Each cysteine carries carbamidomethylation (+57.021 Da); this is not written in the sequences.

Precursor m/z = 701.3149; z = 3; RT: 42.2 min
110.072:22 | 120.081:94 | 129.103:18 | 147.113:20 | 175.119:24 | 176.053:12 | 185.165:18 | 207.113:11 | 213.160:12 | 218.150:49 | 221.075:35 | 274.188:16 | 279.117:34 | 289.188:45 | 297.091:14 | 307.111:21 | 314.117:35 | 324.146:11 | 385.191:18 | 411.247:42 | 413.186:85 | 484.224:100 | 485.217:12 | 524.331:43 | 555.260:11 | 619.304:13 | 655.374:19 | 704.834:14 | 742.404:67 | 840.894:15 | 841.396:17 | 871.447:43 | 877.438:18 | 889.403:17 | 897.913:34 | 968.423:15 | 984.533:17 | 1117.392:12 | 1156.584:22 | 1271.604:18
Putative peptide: FCNGTNHDGDIESMLHVR
Confidence: very strong, 99%
Elemental formula: C86H132N28O30S2; Theoretical neutral mass: 2100.9106 Da; Intensity explained: 46%; Backbone bonds with an ion: 13 of 17; Protein match: Raftlin-2 (RFTN2, Q52LD8); Position in protein: 170-187; Taxon: Homo sapiens; Order not fixed by the main ion series: F1-C2, G4-N6, G9-D10
What each peak is:
110.072:22 [immonium H] | 120.081:94 [immonium F] | 129.103:18 [?] | 147.113:20 [?] | 175.119:24 [y(1)] | 176.053:12 [?] | 185.165:18 [?] | 207.113:11 [?] | 213.160:12 [?] | 218.150:49 [?] | 221.075:35 [?] | 274.188:16 [y(2)] | 279.117:34 [?] | 289.188:45 [?] | 297.091:14 [?] | 307.111:21 [?] | 314.117:35 [?] | 324.146:11 [?] | 385.191:18 [?] | 411.247:42 [y(3)] | 413.186:85 [?] | 484.224:100 [?] | 485.217:12 [?] | 524.331:43 [y(4)] | 555.260:11 [?] | 619.304:13 [?] | 655.374:19 [y(5)] | 704.834:14 [y(12)(2+)] | 742.404:67 [y(6)] | 840.894:15 [y(15)(2+)] | 841.396:17 [y(15)(2+) 13C] | 871.447:43 [y(7)] | 877.438:18 [?] | 889.403:17 [y(16)-17(2+)] | 897.913:34 [y(16)(2+)] | 968.423:15 [?] | 984.533:17 [y(8)] | 1117.392:12 [?] | 1156.584:22 [y(10)] | 1271.604:18 [y(11)]

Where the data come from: The specimen is from Homo sapiens. For digestion, trypsin was used. Fragmentation technique: HCD.